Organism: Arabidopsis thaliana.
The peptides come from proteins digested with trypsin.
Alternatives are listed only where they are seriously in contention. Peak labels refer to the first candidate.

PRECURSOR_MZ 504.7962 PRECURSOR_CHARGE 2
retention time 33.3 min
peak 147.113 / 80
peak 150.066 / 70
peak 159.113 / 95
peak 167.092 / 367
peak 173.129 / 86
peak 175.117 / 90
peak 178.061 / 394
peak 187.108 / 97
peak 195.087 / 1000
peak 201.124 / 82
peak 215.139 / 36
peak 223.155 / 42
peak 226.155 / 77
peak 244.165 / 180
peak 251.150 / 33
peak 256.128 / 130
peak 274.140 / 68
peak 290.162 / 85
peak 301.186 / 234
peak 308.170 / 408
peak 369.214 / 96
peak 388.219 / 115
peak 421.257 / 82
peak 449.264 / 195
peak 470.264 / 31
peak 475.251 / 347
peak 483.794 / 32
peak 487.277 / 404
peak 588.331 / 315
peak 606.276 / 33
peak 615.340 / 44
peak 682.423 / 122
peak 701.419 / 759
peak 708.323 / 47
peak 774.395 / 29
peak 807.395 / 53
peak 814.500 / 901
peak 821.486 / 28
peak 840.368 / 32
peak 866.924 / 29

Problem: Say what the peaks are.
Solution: 147.113: y1, 244.165: y2, 301.186: y3, 388.219: y4, 475.251: y5, 588.331: y6, 701.419: y7, 814.500: y8, 195.087: b2, 308.170: b3, 421.257: b4, 226.155: y2-H2O, 290.162: b3-H2O, 167.092: a2, 173.129: internal IS-CO, 201.124: internal IS, 223.155: internal HL-CO, 251.150: internal HL

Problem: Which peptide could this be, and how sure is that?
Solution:
- GHLLISSGPK | very high, 99%

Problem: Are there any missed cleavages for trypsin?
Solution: Zero.

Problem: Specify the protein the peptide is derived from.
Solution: Cleavage and polyadenylation specificity factor subunit 1 (CPSF160, Q9FGR0), residues 1185 to 1194; number of other genes with the same peptide: 3.

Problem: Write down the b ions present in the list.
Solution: b2, b3 and b4.